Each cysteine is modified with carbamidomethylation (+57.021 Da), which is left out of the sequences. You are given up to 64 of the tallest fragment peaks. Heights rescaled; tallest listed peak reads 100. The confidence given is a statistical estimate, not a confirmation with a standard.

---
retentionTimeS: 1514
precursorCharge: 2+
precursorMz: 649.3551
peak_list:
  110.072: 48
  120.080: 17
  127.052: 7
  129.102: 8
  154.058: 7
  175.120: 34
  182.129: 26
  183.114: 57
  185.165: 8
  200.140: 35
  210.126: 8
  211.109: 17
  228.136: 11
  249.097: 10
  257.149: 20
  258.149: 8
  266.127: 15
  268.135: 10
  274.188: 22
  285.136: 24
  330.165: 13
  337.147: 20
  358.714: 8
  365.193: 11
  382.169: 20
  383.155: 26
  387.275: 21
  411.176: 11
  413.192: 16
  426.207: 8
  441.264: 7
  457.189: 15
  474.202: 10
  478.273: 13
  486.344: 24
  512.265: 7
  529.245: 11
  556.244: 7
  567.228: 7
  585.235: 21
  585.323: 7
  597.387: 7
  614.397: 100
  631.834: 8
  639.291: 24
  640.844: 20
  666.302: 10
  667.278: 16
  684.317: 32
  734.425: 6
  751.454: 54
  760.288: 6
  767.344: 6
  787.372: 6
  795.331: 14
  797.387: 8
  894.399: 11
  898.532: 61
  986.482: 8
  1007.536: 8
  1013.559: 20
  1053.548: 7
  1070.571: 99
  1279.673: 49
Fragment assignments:
- 175.120: y1 +R
- 274.188: y2 +V
- 387.275: y3 +I
- 486.344: y4 +V
- 614.397: y5 +Q
- 751.454: y6 +H
- 898.532: y7 +F
- 1013.559: y8 +D
- 1070.571: y9 +G
- 585.323: y10(2+) +V
- 228.136: b2 +QV
- 684.317: b6
- 734.425: y6-NH3
- 1053.548: y9-NH3
- 210.126: b2-H2O
- 211.109: b2-NH3
- 382.169: b4-H2O
- 383.155: b4-NH3
- 529.245: b5-H2O
- 666.302: b6-H2O
- 667.278: b6-NH3
- 795.331: b7-NH3
- 894.399: b8-NH3
- 200.140: a2
- 640.844: p-NH3(2+)
- 266.127: int. HQ
- 285.136: int. FH
- 365.193: int. HQV
- 413.192: int. FHQ
- 457.189: int. GDFH
- 512.265: int. FHQV
- 110.072: immonium H
- 120.080: immonium F
Leading candidate: QVGDFHQVIVR 99%
Modified residues: none
Formula: C58H92N18O16
Monoisotopic mass: 1296.6939 Da
Intensity explained: 67%
Bond coverage: 10 of 10
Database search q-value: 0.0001
Protein: Carboxypeptidase (CPVL, G1TBX4)
Neutral mass: 1296.696 Da

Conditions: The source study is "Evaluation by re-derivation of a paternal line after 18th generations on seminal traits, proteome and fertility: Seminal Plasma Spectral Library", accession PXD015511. Taxonomy: Oryctolagus cuniculus. Sample conditions: strain: paternal line R; material: seminal plasma; extract: 1D SDS-PAGE gel slices, in-gel trypsin digest. Cleavage enzyme: trypsin. Recorded on TripleTOF 5600.